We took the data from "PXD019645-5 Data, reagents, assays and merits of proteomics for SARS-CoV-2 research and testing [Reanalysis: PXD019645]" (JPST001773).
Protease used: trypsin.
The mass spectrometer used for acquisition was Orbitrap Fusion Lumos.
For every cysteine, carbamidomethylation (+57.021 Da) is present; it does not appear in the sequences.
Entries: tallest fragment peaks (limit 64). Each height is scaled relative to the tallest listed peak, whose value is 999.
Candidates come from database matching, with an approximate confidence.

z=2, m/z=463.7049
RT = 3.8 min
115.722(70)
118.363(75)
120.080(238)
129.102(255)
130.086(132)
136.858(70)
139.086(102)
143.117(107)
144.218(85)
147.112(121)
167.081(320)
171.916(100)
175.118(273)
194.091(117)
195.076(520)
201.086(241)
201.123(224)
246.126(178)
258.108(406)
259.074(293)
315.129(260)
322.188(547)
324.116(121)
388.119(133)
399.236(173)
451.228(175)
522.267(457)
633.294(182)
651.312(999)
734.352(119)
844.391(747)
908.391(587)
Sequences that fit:
- QM[Oxidation]EAEFR, probability 99%
Molecular formula: C38H59N11O14S
Calculated monoisotopic mass: 925.3964 Da
Error: -1.2 ppm
Backbone bonds with an ion: 5 of 6
Fragment assignments:
ion	m/z
imm F	120.080
y1	175.118
b2-17	259.074
y2	322.188
b3-17	388.119
y3	451.228
y4	522.267
y5-18	633.294
y5	651.312